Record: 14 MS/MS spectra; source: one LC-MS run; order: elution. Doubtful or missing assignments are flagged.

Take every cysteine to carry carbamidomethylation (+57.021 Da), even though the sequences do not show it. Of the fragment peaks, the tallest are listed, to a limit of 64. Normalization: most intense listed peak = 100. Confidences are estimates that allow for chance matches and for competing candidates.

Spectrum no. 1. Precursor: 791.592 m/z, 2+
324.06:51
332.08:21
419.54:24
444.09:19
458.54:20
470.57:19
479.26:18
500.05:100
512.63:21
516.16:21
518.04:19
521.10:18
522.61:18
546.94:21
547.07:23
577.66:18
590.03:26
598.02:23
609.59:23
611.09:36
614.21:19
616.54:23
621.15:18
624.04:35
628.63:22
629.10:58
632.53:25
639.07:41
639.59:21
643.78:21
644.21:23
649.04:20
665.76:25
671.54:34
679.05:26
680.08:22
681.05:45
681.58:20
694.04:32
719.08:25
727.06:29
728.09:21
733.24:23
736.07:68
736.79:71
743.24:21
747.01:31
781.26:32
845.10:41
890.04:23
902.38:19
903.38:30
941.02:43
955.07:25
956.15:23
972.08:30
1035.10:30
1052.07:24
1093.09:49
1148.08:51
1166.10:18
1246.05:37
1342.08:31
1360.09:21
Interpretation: no confident match

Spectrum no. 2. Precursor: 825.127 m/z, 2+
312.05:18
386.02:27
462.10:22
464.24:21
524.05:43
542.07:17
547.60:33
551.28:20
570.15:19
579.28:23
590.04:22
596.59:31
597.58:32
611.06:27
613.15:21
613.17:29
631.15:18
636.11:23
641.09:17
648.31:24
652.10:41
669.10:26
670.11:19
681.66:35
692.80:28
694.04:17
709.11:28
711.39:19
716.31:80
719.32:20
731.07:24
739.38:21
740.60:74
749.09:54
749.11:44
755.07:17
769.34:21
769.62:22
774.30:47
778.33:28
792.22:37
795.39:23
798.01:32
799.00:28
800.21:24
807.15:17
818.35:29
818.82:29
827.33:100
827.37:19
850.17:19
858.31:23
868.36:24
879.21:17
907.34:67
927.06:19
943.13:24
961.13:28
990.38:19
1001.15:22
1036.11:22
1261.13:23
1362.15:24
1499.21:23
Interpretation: unidentified

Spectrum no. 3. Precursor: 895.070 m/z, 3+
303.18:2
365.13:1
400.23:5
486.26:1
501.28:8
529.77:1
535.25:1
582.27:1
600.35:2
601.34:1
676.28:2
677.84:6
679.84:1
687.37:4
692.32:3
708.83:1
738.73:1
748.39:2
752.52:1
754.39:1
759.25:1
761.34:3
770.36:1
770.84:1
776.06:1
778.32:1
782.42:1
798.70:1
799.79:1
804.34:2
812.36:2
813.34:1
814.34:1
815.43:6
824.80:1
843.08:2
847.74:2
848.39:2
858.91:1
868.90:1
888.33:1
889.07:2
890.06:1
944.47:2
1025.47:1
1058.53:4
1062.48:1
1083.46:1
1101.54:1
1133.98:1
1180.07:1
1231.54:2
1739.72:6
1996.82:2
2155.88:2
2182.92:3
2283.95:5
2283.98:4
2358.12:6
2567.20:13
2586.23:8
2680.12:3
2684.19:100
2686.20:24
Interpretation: SGT[+79.9663]PPRQGSITS[+79.9663]PQANEQSVTPQR
Match probability: 50%
Runners-up: S[+79.9663]GTPPRQGSITS[+79.9663]PQANEQSVTPQR 45%
Too few site-determining ions to place the modification firmly.
Ions assigned, assuming the first:
303.18:2 y2
365.13:1 unknown
400.23:5 y3
486.26:1 unknown
501.28:8 y4
529.77:1 y9(2+)
535.25:1 unknown
582.27:1 unknown
600.35:2 y5
601.34:1 unknown
676.28:2 b6
677.84:6 y12(2+)
679.84:1 unknown
687.37:4 y6
692.32:3 unknown
708.83:1 unknown
738.73:1 unknown
748.39:2 unknown
752.52:1 unknown
754.39:1 unknown
759.25:1 unknown
761.34:3 y13(2+)
770.36:1 unknown
770.84:1 unknown
776.06:1 unknown
778.32:1 unknown
782.42:1 unknown
798.70:1 unknown
799.79:1 unknown
804.34:2 b7
812.36:2 unknown
813.34:1 b15(2+)
814.34:1 unknown
815.43:6 y7
824.80:1 unknown
843.08:2 unknown
847.74:2 unknown
848.39:2 unknown
858.91:1 unknown
868.90:1 unknown
888.33:1 unknown
889.07:2 precursor-18(3+)
890.06:1 unknown
944.47:2 y8
1025.47:1 unknown
1058.53:4 y9
1062.48:1 unknown
1083.46:1 unknown
1101.54:1 unknown
1133.98:1 b21-17(2+)
1180.07:1 unknown
1231.54:2 b12-98
1739.72:6 b16
1996.82:2 b18
2155.88:2 unknown
2182.92:3 b20
2283.95:5 unknown
2283.98:4 b21
2358.12:6 y21
2567.20:13 unknown
2586.23:8 unknown
2680.12:3 unknown
2684.19:100 unknown
2686.20:24 unknown

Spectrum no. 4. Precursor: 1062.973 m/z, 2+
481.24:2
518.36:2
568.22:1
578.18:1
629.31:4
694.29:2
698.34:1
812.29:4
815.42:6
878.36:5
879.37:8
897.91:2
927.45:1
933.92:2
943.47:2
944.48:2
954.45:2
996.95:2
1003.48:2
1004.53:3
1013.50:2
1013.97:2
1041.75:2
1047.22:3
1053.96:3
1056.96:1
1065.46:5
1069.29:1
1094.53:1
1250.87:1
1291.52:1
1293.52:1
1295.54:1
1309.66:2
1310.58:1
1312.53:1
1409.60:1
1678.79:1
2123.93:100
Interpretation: MQAGQISVQSSEPSS[+79.9663]PEPGK at M+1
Match probability: 90%
Calculated mass: 2122.9242 Da
Cleavages seen: 6 of 19
Ions assigned:
481.24:2 unknown
518.36:2 unknown
568.22:1 unknown
578.18:1 unknown
629.31:4 b6
694.29:2 y6
698.34:1 b7-18
812.29:4 unknown
815.42:6 b8
878.36:5 y8
879.37:8 y8 iso1
897.91:2 unknown
927.45:1 unknown
933.92:2 unknown
943.47:2 b9
944.48:2 unknown
954.45:2 unknown
996.95:2 y19(2+)
1003.48:2 unknown
1004.53:3 unknown
1013.50:2 precursor-98(2+)
1013.97:2 unknown
1041.75:2 unknown
1047.22:3 unknown
1053.96:3 precursor-17(2+)
1056.96:1 unknown
1065.46:5 unknown
1069.29:1 unknown
1094.53:1 unknown
1250.87:1 unknown
1291.52:1 y12-18
1293.52:1 unknown
1295.54:1 unknown
1309.66:2 unknown
1310.58:1 unknown
1312.53:1 unknown
1409.60:1 unknown
1678.79:1 unknown
2123.93:100 precursor

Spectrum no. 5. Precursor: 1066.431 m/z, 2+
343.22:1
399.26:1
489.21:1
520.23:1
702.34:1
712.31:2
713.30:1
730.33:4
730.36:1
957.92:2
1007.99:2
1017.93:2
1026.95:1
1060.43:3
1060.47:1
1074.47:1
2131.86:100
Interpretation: KDEELDPMDPSS[+79.9663]YSDAPR
Match probability: 15%
Runners-up: KDEELDPMDPSSYS[+79.9663]DAPR 15%; KDEELDPMDPSSY[+79.9663]SDAPR 15%; KDEELDPMDPS[+79.9663]SYSDAPR 10%; another sequence or form 45%
Too few site-determining ions to place the modification firmly.
Ions assigned, assuming the first:
343.22:1 unknown
399.26:1 unknown
489.21:1 unknown
520.23:1 unknown
702.34:1 unknown
712.31:2 b6-18
713.30:1 b6-17
730.33:4 b6
730.36:1 unknown
957.92:2 unknown
1007.99:2 unknown
1017.93:2 unknown
1026.95:1 unknown
1060.43:3 unknown
1060.47:1 unknown
1074.47:1 unknown
2131.86:100 precursor

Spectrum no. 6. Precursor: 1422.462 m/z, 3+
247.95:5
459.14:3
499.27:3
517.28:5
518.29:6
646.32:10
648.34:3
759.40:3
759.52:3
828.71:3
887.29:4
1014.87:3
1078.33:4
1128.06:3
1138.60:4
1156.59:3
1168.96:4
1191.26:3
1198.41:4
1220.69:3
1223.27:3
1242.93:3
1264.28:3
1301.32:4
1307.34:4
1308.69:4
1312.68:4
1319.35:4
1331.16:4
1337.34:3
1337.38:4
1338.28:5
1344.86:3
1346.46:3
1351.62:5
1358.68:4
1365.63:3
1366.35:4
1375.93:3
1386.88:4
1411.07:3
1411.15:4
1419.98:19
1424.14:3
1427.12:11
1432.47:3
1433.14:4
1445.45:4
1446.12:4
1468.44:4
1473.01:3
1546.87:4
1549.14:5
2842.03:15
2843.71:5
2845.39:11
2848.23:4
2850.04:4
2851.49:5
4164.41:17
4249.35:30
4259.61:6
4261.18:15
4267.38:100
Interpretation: unidentified

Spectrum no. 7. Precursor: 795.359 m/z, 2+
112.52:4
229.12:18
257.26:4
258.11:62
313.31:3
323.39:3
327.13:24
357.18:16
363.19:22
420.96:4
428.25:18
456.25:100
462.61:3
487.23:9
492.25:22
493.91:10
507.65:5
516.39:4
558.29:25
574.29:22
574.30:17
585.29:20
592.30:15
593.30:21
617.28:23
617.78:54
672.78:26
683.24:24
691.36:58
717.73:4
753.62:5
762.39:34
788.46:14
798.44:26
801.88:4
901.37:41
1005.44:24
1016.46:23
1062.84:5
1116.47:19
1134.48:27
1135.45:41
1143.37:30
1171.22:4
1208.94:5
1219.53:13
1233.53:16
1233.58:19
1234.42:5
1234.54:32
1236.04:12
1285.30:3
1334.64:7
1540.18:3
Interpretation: no peptide assigned

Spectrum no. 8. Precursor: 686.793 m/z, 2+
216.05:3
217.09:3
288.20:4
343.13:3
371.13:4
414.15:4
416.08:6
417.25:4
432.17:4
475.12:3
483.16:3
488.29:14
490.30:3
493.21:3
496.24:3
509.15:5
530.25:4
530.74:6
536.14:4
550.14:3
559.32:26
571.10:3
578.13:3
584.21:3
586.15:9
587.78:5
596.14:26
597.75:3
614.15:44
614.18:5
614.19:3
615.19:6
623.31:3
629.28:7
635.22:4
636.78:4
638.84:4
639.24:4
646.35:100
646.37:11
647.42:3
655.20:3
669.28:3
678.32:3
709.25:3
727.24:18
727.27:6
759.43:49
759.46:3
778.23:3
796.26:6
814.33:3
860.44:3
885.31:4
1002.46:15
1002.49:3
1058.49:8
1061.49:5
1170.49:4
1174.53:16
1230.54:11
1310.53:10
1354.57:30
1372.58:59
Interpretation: not identified

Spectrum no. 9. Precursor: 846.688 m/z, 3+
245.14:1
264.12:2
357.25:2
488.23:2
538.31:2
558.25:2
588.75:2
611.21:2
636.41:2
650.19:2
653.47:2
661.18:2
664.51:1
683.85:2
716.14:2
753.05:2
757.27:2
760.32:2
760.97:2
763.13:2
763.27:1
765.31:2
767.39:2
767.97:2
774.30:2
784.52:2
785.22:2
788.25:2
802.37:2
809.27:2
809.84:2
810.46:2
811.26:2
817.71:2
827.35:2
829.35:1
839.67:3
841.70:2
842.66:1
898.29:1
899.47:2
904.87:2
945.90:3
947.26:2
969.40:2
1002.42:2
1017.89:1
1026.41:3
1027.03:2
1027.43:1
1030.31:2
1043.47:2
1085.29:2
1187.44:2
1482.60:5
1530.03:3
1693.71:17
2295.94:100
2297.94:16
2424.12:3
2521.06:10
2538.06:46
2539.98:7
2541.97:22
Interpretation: EIPFNEDPNPNTHSS[+79.9663]GPST[+79.9663]PLK
Match probability: 20%
Runners-up: EIPFNEDPNPNTHS[+79.9663]SGPST[+79.9663]PLK 15%; EIPFNEDPNPNTHSS[+79.9663]GPS[+79.9663]TPLK 10%; EIPFNEDPNPNTHS[+79.9663]SGPS[+79.9663]TPLK 10%; another sequence or form 45%
Too few site-determining ions to place the modification firmly.
Ions assigned, assuming the first:
245.14:1 unknown
264.12:2 unknown
357.25:2 y3
488.23:2 unknown
538.31:2 unknown
558.25:2 unknown
588.75:2 unknown
611.21:2 unknown
636.41:2 unknown
650.19:2 unknown
653.47:2 unknown
661.18:2 unknown
664.51:1 unknown
683.85:2 unknown
716.14:2 unknown
753.05:2 unknown
757.27:2 unknown
760.32:2 unknown
760.97:2 unknown
763.13:2 unknown
763.27:1 unknown
765.31:2 unknown
767.39:2 unknown
767.97:2 unknown
774.30:2 unknown
784.52:2 unknown
785.22:2 unknown
788.25:2 unknown
802.37:2 unknown
809.27:2 unknown
809.84:2 unknown
810.46:2 unknown
811.26:2 unknown
817.71:2 unknown
827.35:2 b7-18
829.35:1 unknown
839.67:3 unknown
841.70:2 unknown
842.66:1 unknown
898.29:1 unknown
899.47:2 unknown
904.87:2 y16(2+)
945.90:3 unknown
947.26:2 unknown
969.40:2 y17(2+)
1002.42:2 unknown
1017.89:1 y18-17(2+)
1026.41:3 y18(2+)
1027.03:2 unknown
1027.43:1 unknown
1030.31:2 unknown
1043.47:2 unknown
1085.29:2 unknown
1187.44:2 unknown
1482.60:5 y13
1530.03:3 unknown
1693.71:17 y15
2295.94:100 y20
2297.94:16 unknown
2424.12:3 unknown
2521.06:10 unknown
2538.06:46 precursor
2539.98:7 unknown
2541.97:22 unknown

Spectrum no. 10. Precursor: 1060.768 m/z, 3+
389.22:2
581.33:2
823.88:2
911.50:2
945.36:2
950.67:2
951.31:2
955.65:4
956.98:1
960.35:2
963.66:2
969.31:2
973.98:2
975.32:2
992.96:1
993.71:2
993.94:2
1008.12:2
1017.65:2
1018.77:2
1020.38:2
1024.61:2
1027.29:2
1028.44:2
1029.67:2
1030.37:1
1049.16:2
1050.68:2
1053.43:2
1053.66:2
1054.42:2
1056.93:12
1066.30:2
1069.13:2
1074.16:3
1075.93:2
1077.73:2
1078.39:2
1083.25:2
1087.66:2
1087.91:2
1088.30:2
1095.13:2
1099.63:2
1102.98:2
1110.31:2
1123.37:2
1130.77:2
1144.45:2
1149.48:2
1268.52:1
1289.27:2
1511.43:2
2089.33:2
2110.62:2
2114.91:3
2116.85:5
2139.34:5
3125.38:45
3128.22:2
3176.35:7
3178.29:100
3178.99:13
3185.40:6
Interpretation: not identified

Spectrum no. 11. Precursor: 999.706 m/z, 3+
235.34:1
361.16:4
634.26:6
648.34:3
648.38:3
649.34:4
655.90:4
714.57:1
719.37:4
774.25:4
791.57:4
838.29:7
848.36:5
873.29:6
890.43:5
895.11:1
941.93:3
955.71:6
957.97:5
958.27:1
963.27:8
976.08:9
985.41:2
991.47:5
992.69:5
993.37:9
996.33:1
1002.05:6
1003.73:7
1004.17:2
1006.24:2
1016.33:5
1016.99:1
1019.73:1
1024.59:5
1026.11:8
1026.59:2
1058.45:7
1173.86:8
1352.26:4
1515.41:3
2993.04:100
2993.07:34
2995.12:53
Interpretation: none found

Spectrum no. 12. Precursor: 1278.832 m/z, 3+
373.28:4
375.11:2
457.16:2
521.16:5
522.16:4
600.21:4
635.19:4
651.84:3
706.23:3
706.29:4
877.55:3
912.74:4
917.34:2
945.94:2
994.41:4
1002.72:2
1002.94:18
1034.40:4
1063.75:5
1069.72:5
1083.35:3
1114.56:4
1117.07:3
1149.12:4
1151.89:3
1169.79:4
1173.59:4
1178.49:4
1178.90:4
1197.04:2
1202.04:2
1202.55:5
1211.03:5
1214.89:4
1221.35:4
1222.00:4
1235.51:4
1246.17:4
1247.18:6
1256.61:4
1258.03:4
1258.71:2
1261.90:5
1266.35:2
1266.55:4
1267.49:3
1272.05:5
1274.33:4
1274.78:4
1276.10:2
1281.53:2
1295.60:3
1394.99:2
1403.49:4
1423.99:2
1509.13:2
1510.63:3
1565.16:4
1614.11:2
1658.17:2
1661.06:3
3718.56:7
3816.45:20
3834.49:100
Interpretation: unassigned

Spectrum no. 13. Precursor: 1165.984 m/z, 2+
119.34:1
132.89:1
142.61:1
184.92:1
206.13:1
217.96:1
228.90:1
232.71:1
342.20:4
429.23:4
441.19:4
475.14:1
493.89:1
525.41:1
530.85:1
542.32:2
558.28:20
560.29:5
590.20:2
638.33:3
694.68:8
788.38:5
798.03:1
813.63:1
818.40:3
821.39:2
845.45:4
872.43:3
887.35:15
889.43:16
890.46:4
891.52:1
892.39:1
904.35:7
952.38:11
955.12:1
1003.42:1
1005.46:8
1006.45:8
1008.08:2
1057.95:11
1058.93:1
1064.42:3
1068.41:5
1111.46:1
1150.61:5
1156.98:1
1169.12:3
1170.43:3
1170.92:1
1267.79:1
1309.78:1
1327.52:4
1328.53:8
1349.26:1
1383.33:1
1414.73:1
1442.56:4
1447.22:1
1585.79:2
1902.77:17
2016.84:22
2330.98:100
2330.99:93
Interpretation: DTVLEPYADPYYDY[+79.9663]EIER
Match probability: 85%
Runners-up: another sequence or form 15%
Calculated mass: 2329.9668 Da
Cleavages seen: 7 of 17
Ions assigned:
119.34:1 unknown
132.89:1 unknown
142.61:1 unknown
184.92:1 unknown
206.13:1 unknown
217.96:1 unknown
228.90:1 unknown
232.71:1 unknown
342.20:4 unknown
429.23:4 b4
441.19:4 unknown
475.14:1 unknown
493.89:1 unknown
525.41:1 unknown
530.85:1 unknown
542.32:2 unknown
558.28:20 b5
560.29:5 unknown
590.20:2 unknown
638.33:3 unknown
694.68:8 unknown
788.38:5 unknown
798.03:1 unknown
813.63:1 unknown
818.40:3 b7
821.39:2 unknown
845.45:4 unknown
872.43:3 unknown
887.35:15 y13(2+)
889.43:16 b8
890.46:4 unknown
891.52:1 unknown
892.39:1 unknown
904.35:7 y6
952.38:11 unknown
955.12:1 unknown
1003.42:1 unknown
1005.46:8 unknown
1006.45:8 unknown
1008.08:2 unknown
1057.95:11 y16(2+)
1058.93:1 unknown
1064.42:3 unknown
1068.41:5 unknown
1111.46:1 unknown
1150.61:5 unknown
1156.98:1 precursor-18(2+)
1169.12:3 unknown
1170.43:3 unknown
1170.92:1 unknown
1267.79:1 unknown
1309.78:1 unknown
1327.52:4 y9
1328.53:8 unknown
1349.26:1 unknown
1383.33:1 unknown
1414.73:1 unknown
1442.56:4 y10
1447.22:1 unknown
1585.79:2 unknown
1902.77:17 y14
2016.84:22 unknown
2330.98:100 precursor
2330.99:93 unknown

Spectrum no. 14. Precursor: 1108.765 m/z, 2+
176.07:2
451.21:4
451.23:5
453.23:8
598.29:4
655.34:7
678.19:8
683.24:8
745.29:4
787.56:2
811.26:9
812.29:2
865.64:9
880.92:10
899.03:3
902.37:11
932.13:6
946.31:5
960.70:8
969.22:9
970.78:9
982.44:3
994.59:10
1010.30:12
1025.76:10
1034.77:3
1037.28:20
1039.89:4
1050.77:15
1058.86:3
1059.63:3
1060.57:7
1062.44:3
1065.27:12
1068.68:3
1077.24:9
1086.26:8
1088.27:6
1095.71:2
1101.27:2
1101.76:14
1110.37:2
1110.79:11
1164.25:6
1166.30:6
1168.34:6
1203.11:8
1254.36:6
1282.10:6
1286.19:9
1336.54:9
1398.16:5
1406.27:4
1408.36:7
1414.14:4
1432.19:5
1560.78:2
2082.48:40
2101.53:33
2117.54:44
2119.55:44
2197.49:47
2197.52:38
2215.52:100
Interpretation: no reliable match

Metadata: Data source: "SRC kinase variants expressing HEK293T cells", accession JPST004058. Sample species: Homo sapiens. The sample: strain: HEK293T; material: cell lysate; extract: TiO2 phosphopeptide enrichment. enzyme=trypsin.